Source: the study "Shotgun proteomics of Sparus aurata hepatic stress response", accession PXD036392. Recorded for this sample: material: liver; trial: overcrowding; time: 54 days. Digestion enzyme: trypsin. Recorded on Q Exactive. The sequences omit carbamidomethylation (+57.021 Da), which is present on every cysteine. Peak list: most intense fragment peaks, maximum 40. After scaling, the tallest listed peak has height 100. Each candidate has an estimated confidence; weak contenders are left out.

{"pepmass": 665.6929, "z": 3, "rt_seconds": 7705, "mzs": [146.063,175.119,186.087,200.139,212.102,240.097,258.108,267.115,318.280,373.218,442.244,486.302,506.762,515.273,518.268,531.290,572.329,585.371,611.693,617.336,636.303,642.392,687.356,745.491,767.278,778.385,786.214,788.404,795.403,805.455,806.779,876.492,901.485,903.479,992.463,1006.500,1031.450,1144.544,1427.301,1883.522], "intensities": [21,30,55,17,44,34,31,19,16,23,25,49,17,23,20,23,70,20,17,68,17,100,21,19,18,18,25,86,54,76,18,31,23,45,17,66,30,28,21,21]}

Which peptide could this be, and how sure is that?
KYDQLFPNLAYGVLTPR
Assignment confidence: 0.99

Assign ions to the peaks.
642.39: y6; 805.46: y7; 1006.50: b8; 795.40: b6; 486.30: y4; 876.49: y8; 175.12: y1; 373.22: y3; 585.37: y5

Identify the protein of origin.
Cytochrome P450 family 8 subfamily B member 1, tandem duplicate 3 (CYP8B1, A0A671Y8T3), residues 215 to 231.

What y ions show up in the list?
y1, y3, y4, y5, y6, y7 and y8.

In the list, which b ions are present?
b6 and b8.